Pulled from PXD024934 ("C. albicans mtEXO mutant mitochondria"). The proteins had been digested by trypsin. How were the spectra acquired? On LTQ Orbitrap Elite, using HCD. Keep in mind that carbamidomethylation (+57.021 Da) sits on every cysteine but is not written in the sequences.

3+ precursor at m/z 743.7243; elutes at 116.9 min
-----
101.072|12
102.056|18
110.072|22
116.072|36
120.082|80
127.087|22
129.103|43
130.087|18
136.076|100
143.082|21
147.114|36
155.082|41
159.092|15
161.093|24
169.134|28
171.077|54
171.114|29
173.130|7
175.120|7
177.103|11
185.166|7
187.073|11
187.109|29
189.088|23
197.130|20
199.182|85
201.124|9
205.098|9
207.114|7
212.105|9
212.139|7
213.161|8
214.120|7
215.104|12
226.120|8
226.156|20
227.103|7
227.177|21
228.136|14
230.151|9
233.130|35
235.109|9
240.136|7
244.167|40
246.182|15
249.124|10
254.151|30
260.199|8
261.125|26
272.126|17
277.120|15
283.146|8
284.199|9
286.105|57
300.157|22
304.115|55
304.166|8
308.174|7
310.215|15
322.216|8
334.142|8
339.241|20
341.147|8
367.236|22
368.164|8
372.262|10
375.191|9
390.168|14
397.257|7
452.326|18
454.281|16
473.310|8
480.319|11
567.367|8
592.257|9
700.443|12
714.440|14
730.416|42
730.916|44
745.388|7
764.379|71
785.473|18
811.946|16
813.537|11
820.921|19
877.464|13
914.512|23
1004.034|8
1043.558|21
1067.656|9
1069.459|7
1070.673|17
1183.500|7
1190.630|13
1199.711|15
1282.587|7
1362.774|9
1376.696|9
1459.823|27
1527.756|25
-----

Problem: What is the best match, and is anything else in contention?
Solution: STDVGFYPYEGSIINLTKPK
Est. probability: 0.99

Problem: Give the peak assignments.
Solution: 102.06 imm. E, 120.08 imm. F, 129.10 y1-H2O+, 130.09 y1-NH3+, 136.08 imm. Y, 147.11 y1+, 161.09 a2+, 171.08 b2-H2O+, 189.09 b2+, 226.16 y2-H2O+, 244.17 y2+, 272.13 int(DVG), 286.11 b3-H2O+, 304.12 b3+, 304.17 int(VGF), 368.16 int(GFY), 372.26 y3+, 390.17 int(PYE), 473.31 y4+, 700.44 y6+, 730.42 y13++, 730.92 y13++ iso1, 811.95 y14++, 1199.71 y11+, 1362.77 y12+, 1459.82 y13+